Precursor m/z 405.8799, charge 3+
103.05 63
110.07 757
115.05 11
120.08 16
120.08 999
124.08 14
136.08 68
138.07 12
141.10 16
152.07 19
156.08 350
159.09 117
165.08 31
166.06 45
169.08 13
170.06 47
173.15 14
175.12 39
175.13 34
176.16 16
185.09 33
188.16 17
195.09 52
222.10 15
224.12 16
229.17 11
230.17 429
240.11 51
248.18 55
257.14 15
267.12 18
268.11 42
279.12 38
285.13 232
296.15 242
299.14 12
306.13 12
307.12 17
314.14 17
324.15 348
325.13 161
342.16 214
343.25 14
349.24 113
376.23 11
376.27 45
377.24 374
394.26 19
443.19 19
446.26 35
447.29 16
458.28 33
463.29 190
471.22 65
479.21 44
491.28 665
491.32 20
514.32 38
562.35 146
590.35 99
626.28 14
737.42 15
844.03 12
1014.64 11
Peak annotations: immonium F (120.08); immonium H (110.07); b2 (491.28); tag ion (230.17); b1 (377.24); y1 (156.08); y2-H2O (324.15); int(FH) (285.13); y2 (342.16); a2 (463.29); a3 (562.35); immonium W (159.09); a1 (349.24); b3 (590.35); int(FHW) (471.22); y3++ (240.11); y3 (479.21); int(FH-CO) (257.14); b4 (737.42); y4 (626.28); y1-H2O (138.07)
Peptide: [TMT6plex]-FNVFHWH
Probability correct: 99%
Close rivals: -
PTMs: a TMT 6/10/11-plex tag on the N-terminus; Monoisotopic mass: 1214.6188 Da; Precursor mass error: -0.8 ppm; Intensity explained: 78%; Source protein: Beta-hexosaminidase (HEXA, A0A669E6Y1); Residues: 216-222; Measured neutral mass: 1214.618 Da; Peptide ends: one end was not made by the enzyme

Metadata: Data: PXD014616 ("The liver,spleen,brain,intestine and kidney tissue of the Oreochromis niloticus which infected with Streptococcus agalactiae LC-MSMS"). Origin (species): Oreochromis niloticus niloticus. The peptides result from digestion with trypsin. Note that the data were acquired on Q Exactive with HCD fragmentation.